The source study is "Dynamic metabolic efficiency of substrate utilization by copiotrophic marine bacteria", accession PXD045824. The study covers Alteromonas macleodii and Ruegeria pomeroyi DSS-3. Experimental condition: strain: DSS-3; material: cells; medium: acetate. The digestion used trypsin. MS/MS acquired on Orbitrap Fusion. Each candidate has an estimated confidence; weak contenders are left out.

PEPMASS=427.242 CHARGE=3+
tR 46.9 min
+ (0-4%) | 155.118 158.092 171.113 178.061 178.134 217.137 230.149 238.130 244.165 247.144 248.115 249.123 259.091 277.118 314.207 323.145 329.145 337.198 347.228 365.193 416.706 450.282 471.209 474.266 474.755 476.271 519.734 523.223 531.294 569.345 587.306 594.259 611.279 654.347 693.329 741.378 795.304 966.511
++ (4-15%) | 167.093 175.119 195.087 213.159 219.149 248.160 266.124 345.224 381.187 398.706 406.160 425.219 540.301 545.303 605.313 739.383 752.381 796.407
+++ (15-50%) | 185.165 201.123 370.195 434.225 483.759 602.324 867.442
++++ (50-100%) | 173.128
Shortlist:
  TVIVAGHGAEAVR (secure)
Molecular formula: C55H94N18O17; Explained intensity: 76%; Bond coverage: 10 of 12; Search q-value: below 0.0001; Source protein: Bifunctional protein GlmU (glmU, Q5LPQ1); Observed mass: 1278.704 Da; Residues the ladder does not order: T1-V2, A11-V12
Marked peaks:
173.128 a2+
602.324 y6+
867.442 y9+
370.195 y7++
434.225 y9++
185.165 internal VI-CO
201.123 b2+
483.759 y10++
398.706 y8++
796.407 y8+
213.159 internal VI
175.119 y1+
540.301 y11++
195.087 internal GH
545.303 y5+
739.383 y7+
345.224 y3+
266.124 internal AGH
425.219 y9-H2O++
167.093 internal GH-CO
474.266 y4+
966.511 y10+
323.145 internal AGHG
171.113 internal VA
474.755 y10-H2O++
158.092 y1-NH3+
365.193 internal VAGH
531.294 y11-H2O++
329.145 internal GAEA
314.207 b3+
Probably mixed in: VFEEVTK, 2+, precursor 426.23. Ions: b2+ 247.144, y2+ 248.160, y3+ 347.228, y4+ 476.271, y5+ 605.313, y6+ 752.381